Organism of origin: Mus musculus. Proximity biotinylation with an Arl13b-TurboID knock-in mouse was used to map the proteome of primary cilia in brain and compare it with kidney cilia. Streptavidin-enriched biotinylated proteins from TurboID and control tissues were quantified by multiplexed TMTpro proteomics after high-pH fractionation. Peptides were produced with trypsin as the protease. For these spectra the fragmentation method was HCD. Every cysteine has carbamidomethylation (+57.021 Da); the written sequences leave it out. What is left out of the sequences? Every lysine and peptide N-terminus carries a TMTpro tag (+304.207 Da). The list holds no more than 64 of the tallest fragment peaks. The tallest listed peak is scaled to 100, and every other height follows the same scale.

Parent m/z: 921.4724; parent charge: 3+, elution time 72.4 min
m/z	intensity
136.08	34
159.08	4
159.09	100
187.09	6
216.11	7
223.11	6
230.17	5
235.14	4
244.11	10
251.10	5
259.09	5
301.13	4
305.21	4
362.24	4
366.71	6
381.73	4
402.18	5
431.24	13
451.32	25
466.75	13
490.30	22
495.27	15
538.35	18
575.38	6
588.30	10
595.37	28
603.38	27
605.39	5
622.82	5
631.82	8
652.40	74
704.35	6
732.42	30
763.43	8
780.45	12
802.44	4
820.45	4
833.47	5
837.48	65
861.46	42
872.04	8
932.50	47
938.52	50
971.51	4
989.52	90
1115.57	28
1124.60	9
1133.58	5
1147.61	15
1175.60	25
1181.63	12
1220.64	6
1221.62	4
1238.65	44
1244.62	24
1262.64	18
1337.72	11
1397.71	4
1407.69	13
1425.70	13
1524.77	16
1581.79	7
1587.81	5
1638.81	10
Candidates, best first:
- GQIEEAGWSYVGGWTGQGGSK (99%)
PTMs: only the fixed ones
Molecular formula: C111[13C]14H186N28[15N]4O38
Calculated monoisotopic mass: 2761.3957 Da
Mass error: -0.1 ppm
Matched intensity: 87%
Backbone bonds with an ion: 20 of 20
From protein: ATP-dependent 6-phosphofructokinase, muscle type (Pfkm, P47857)
Residues: 446-466
Neutral mass: 2761.395 Da
Residues the ladder does not order: none
Ions assigned:
  136.08 immonium Y
  159.08 int. TG
  159.09 immonium W
  216.11 int. GW-CO
  223.11 int. SY-CO
  244.11 int. GW
  251.10 int. SY
  259.09 int. EE
  301.13 int. GGW
  305.21 intact tag
  362.24 b1
  381.73 y5-H2O^2+
  402.18 int. AGWS
  451.32 y1
  490.30 b2
  538.35 y2
  575.38 a3
  595.37 y3
  603.38 b3
  652.40 y4
  732.42 b4
  763.43 y5-NH3
  780.45 y5
  820.45 y6-NH3
  833.47 a5
  837.48 y6
  861.46 b5
  932.50 b6
  938.52 y7
  971.51 b7-H2O
  989.52 b7
  1124.60 y8
  1147.61 a8
  1175.60 b8
  1181.63 y9
  1220.64 y10-H2O
  1221.62 y10-NH3
  1238.65 y10
  1244.62 b9-H2O
  1262.64 b9
  1337.72 y11
  1397.71 a10
  1407.69 b10-H2O
  1425.70 b10
  1524.77 b11
  1581.79 b12
  1587.81 y13
  1638.81 b13